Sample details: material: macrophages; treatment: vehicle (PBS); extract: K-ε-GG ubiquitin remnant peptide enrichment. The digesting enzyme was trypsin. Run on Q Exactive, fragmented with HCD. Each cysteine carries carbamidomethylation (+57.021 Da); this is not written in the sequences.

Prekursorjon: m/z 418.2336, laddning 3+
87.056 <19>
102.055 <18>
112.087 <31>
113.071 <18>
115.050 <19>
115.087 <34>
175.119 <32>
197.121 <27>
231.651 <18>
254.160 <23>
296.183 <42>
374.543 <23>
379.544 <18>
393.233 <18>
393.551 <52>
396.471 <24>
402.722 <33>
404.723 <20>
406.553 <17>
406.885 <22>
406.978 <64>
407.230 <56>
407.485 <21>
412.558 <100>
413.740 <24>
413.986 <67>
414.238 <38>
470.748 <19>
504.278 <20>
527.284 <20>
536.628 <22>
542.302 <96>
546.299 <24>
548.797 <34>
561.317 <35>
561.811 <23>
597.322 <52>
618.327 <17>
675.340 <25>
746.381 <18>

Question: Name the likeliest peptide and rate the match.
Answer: RRPPAEEK[GG]R 0.99

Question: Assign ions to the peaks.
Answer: 102.055 immonium E, 112.087 immonium R-NH3, 175.119 y1, 197.121 b3-NH3(2+), 254.160 b4(2+), 296.183 b2-NH3, 393.233 b3-NH3, 412.558 precursor-NH3(3+), 470.748 y7(2+), 546.299 y3, 548.797 y8(2+), 561.317 b5-NH3, 675.340 y4, 746.381 y5